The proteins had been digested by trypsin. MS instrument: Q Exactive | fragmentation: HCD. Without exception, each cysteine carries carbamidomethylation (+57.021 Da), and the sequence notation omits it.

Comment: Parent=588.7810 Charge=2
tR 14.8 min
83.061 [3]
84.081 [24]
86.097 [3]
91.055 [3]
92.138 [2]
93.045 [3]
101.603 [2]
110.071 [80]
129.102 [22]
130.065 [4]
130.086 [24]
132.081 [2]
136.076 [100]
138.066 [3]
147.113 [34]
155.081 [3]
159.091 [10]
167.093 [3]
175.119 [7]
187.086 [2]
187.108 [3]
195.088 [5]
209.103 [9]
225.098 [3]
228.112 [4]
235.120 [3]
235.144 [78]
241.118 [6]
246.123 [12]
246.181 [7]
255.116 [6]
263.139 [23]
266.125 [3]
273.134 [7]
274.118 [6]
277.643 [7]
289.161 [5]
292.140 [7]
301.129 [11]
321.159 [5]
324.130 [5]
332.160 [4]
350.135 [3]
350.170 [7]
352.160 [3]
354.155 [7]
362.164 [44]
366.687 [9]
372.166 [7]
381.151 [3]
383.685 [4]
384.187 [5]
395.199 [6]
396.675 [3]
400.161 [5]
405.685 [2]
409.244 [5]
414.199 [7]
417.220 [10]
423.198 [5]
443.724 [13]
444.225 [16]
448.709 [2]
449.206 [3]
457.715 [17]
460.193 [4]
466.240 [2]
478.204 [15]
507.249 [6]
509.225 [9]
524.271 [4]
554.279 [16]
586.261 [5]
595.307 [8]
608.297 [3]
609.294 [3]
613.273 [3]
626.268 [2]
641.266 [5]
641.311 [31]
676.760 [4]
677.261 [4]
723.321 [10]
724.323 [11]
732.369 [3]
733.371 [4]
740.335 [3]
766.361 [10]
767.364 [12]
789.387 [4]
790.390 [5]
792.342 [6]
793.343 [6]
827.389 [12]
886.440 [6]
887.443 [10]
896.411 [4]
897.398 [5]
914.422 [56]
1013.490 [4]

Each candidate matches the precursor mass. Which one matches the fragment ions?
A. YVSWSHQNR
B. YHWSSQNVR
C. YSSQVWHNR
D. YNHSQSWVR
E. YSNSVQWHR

YVSWSHQNR, candidate A.

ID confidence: 99%
Peaks accounted for:
110.071 Imm-H
136.076 Imm-Y
159.091 Imm-W
175.119 y1
187.108 VS internal
225.098 SH internal
235.144 a2
246.123 SW-CO internal
263.139 b2
266.125 HQ internal
274.118 SW internal
277.643 y4(2+)
289.161 y2
321.159 y5(2+)
332.160 b3-H2O
350.170 b3
405.685 y6-NH3(2+)
414.199 y6(2+)
417.220 y3
448.709 y7-H2O(2+)
449.206 y7-NH3(2+)
457.715 y7(2+)
507.249 y8(2+)
554.279 y4
641.311 y5
827.389 y6
896.411 y7-H2O
897.398 y7-NH3
914.422 y7
1013.490 y8